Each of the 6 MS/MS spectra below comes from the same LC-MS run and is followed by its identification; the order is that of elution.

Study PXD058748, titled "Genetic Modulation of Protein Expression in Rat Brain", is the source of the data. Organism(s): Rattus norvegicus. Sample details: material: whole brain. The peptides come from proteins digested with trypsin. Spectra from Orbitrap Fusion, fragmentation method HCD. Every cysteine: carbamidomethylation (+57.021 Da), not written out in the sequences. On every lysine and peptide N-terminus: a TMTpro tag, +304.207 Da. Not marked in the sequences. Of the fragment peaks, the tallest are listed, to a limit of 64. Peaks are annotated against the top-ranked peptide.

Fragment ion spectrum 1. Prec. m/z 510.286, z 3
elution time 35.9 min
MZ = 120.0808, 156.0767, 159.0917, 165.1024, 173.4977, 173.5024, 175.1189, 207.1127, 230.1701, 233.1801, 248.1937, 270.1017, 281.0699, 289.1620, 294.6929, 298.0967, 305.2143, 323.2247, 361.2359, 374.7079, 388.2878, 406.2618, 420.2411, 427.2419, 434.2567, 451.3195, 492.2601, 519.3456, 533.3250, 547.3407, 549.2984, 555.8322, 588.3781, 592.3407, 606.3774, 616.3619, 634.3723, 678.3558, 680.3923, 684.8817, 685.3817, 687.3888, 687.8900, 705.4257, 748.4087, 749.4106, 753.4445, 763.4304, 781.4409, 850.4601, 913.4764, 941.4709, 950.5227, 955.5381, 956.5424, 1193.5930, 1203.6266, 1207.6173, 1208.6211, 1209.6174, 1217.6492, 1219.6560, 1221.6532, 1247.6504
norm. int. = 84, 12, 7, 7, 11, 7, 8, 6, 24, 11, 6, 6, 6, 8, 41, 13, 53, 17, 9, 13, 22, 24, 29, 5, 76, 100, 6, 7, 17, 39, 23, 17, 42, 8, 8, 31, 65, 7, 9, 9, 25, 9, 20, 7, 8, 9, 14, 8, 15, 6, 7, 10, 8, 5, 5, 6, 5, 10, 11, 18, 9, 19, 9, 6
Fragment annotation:
- 451.3195: y1
- 588.3781: y2
- 294.6929: y2^2
- 748.4087: y3
- 374.7079: y3^2
- 434.2567: b1
- 547.3407: b2
- 634.3723: b3
- 781.4409: b4
- 941.4709: b5
- 616.3619: b3-H2O
- 763.4304: b4-H2O
- 406.2618: a1
- 519.3456: a2
- 606.3774: a3
- 753.4445: a4
- 913.4764: a5
- 270.1017: int. CH-CO
- 298.0967: int. CH
- 120.0808: immonium F
- 305.2143: tag ion
Proposed peptide: EISFCHK
Probability correct: 99%
PTMs: only the fixed ones; Share of listed intensity explained: 58%; Bond coverage: 6 of 6; From protein: Cytosolic Fe-S cluster assembly factor NUBP1 (Nubp1, Q5I0L4); Taxon: Rattus norvegicus

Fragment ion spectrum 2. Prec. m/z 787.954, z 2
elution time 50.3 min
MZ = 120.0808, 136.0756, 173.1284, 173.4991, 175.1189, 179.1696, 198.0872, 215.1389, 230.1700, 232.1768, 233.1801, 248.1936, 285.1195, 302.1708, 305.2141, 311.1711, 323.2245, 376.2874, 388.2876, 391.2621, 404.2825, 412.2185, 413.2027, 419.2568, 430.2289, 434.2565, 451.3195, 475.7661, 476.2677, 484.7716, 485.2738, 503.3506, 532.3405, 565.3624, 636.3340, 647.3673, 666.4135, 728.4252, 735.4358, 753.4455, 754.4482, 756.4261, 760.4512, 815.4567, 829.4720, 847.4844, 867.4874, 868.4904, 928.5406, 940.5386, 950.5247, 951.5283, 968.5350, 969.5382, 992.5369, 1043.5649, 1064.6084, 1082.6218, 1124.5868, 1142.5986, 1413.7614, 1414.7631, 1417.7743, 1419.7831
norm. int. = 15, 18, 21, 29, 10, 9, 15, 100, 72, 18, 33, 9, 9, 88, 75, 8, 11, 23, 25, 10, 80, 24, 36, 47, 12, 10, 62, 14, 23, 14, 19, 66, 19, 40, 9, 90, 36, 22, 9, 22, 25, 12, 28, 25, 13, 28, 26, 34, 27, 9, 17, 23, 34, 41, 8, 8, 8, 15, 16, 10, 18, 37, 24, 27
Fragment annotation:
- 451.3195: y1
- 565.3624: y2
- 728.4252: y3
- 815.4567: y4
- 928.5406: y5
- 1043.5649: y6
- 419.2568: b1
- 532.3405: b2
- 647.3673: b3
- 760.4512: b4
- 847.4844: b5
- 1124.5868: b7
- 829.4720: b5-H2O
- 992.5369: b6-H2O
- 391.2621: a1
- 136.0756: immonium Y
- 305.2141: tag ion
Proposed peptide: NLDLSYNK
Probability correct: 99%
PTMs: only the fixed ones; Share of listed intensity explained: 30%; Bond coverage: 7 of 7; From protein: Leucine-rich repeat transmembrane neuronal protein 4 (Lrrtm4, B4F7C5); Taxon: Rattus norvegicus

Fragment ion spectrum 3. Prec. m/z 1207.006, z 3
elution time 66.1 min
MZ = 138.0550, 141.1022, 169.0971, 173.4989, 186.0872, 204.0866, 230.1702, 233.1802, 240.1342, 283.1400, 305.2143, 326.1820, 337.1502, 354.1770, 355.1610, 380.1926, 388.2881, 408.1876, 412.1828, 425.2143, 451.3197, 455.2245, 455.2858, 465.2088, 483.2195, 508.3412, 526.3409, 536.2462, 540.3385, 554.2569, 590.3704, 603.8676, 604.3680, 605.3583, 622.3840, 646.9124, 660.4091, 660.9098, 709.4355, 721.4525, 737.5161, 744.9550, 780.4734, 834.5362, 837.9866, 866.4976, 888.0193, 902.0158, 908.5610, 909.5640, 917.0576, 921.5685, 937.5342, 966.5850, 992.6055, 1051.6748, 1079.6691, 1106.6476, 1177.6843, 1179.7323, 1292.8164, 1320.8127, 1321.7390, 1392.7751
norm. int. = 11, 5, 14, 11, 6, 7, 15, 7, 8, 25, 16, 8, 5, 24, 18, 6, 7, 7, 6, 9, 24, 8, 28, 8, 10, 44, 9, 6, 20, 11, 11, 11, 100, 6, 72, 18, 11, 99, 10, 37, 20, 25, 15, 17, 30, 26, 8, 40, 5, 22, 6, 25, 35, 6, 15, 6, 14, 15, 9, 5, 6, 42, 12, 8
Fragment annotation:
- 451.3197: y1
- 508.3412: y2
- 622.3840: y3
- 721.4525: y4
- 834.5362: y5
- 921.5685: y6
- 992.6055: y7
- 1106.6476: y8
- 1177.6843: y9
- 1321.7390: y11
- 1392.7751: y12
- 737.5161: b1
- 909.5640: b3
- 455.2858: b3^2
- 966.5850: b4
- 1079.6691: b5
- 540.3385: b5^2
- 604.3680: b6^2
- 1320.8127: b7
- 660.9098: b7^2
- 709.4355: b8^2
- 744.9550: b9^2
- 780.4734: b10^2
- 837.9866: b11^2
- 866.4976: b12^2
- 902.0158: b13^2
- 937.5342: b14^2
- 605.3583: y3-NH3
- 1051.6748: a5
- 1292.8164: a7
- 141.1022: int. PA-CO
- 169.0971: int. PA
- 186.0872: int. AN
- 240.1342: int. PAA
- 283.1400: int. PAN
- 354.1770: int. APAN
- 355.1610: int. PAAD
- 412.1828: int. PAADG
- 425.2143: int. PANAA
- 483.2195: int. PAADGA
- 305.2143: tag ion
Proposed peptide: KGDGLQLPAADGAAPANAAGSANASLVNGK
Probability correct: 99%
PTMs: only the fixed ones; Share of listed intensity explained: 83%; Bond coverage: 24 of 29; From protein: Plasma membrane calcium-transporting ATPase 2 (Atp2b2, P11506); Taxon: Rattus norvegicus

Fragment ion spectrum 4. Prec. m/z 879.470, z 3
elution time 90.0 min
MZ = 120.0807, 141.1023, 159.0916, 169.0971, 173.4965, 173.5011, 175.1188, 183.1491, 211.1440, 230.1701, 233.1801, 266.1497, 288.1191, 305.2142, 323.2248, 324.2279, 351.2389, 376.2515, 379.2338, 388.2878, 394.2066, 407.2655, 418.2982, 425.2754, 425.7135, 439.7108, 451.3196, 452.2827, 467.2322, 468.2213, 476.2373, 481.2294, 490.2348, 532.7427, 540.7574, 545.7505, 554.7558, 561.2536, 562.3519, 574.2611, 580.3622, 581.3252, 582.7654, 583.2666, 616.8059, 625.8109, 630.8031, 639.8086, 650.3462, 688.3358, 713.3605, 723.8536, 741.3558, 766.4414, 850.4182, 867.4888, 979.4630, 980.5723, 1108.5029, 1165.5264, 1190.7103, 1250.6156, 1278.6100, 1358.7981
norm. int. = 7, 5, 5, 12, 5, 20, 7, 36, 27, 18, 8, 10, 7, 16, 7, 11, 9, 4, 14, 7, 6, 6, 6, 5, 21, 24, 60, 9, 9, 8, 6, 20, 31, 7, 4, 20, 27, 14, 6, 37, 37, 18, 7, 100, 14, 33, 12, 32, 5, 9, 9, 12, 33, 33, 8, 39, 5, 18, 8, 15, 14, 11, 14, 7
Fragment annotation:
- 451.3196: y1
- 580.3622: y2
- 766.4414: y3
- 867.4888: y4
- 980.5723: y5
- 1190.7103: y7
- 1358.7981: y9
- 452.2827: b1
- 581.3252: b2
- 741.3558: b3
- 439.7108: b4^2
- 979.4630: b5
- 490.2348: b5^2
- 1108.5029: b6
- 554.7558: b6^2
- 1165.5264: b7
- 583.2666: b7^2
- 1278.6100: b8
- 639.8086: b8^2
- 688.3358: b9^2
- 723.8536: b10^2
- 562.3519: y2-H2O
- 481.2294: b5-H2O^2
- 545.7505: b6-H2O^2
- 574.2611: b7-H2O^2
- 630.8031: b8-H2O^2
- 713.3605: a3
- 1250.6156: a8
- 141.1023: int. PA-CO
- 169.0971: int. PA
- 183.1491: int. LP-CO
- 211.1440: int. LP
- 266.1497: int. PAP
- 288.1191: int. TEG
- 324.2279: int. PII
- 379.2338: int. LPAP
- 425.2754: int. PIIT
- 120.0807: immonium F
- 159.0916: immonium W
- 305.2142: tag ion
Proposed peptide: FECHTEGLPAPIITWEK
Probability correct: 99%
PTMs: only the fixed ones; Share of listed intensity explained: 77%; Bond coverage: 15 of 16; From protein: Immunoglobulin superfamily, DCC subclass, member 4 (Igdcc4, A0ABK0LS12); Taxon: Rattus norvegicus

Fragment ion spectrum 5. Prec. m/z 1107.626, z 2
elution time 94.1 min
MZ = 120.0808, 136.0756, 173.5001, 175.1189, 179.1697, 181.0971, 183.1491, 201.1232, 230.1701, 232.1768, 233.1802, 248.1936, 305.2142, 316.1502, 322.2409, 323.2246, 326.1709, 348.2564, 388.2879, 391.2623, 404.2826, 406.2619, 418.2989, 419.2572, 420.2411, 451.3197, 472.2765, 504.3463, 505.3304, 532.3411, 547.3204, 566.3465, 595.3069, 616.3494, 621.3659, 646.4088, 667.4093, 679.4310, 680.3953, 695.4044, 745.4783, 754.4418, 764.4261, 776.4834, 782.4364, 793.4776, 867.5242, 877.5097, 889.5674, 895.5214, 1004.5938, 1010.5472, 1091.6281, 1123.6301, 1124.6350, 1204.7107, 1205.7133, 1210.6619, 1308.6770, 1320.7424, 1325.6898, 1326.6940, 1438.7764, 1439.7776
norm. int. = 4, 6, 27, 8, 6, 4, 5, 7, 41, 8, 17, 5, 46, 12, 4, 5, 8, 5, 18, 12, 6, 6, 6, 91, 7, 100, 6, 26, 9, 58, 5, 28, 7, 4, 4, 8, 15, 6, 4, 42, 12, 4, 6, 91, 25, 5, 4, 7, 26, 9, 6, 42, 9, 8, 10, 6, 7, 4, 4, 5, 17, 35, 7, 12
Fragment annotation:
- 451.3197: y1
- 566.3465: y2
- 679.4310: y3
- 776.4834: y4
- 889.5674: y5
- 1004.5938: y6
- 1091.6281: y7
- 1204.7107: y8
- 419.2572: b1
- 532.3411: b2
- 695.4044: b3
- 782.4364: b4
- 895.5214: b5
- 1010.5472: b6
- 1123.6301: b7
- 1210.6619: b8
- 1325.6898: b9
- 1438.7764: b10
- 764.4261: b4-H2O
- 877.5097: b5-H2O
- 391.2623: a1
- 504.3463: a2
- 667.4093: a3
- 754.4418: a4
- 867.5242: a5
- 201.1232: int. SL
- 316.1502: int. SLD
- 326.1709: int. DLP
- 136.0756: immonium Y
- 305.2142: tag ion
- 1124.6350: b7 isotope
- 1205.7133: y8 isotope
Proposed peptide: NLYSLDLSDLPLDK
Probability correct: 99%
PTMs: only the fixed ones; Share of listed intensity explained: 71%; Bond coverage: 13 of 13

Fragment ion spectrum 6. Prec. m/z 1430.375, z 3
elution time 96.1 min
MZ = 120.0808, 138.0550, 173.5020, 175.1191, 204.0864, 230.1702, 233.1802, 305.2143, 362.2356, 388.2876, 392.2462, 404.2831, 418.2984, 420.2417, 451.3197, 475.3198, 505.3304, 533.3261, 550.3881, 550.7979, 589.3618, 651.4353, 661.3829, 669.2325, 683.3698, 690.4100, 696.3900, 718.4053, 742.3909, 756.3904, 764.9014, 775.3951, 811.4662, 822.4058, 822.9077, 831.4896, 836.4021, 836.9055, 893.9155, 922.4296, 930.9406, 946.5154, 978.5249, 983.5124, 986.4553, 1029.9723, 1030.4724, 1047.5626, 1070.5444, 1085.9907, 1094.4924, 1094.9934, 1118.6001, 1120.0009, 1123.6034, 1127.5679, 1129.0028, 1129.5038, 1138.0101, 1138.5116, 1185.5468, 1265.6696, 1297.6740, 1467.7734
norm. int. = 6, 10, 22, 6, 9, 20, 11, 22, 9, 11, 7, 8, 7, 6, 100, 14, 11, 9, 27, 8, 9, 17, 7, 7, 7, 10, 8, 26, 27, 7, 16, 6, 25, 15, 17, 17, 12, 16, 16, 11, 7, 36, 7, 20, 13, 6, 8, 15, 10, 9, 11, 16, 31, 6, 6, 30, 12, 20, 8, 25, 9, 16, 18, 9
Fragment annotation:
- 451.3197: y1
- 550.3881: y2
- 651.4353: y3
- 811.4662: y4
- 983.5124: y6
- 1070.5444: y7
- 1127.5679: y8
- 1297.6740: y10
- 1467.7734: y12
- 362.2356: b1
- 475.3198: b2
- 589.3618: b3
- 718.4053: b4
- 831.4896: b5
- 946.5154: b6
- 1047.5626: b7
- 1118.6001: b8
- 1265.6696: b9
- 690.4100: a4
- 120.0808: immonium F
- 305.2143: tag ion
Proposed peptide: GLNELDTAFM[Oxidation]YCDGQSESILGSLGLGLGSGDCTVK
Probability correct: 90%
PTMs: oxidation on M10; Share of listed intensity explained: 49%; Bond coverage: 18 of 34; From protein: Aflatoxin B1 aldehyde reductase member 2 (Akr7a2, Q8CG45); Taxon: Rattus norvegicus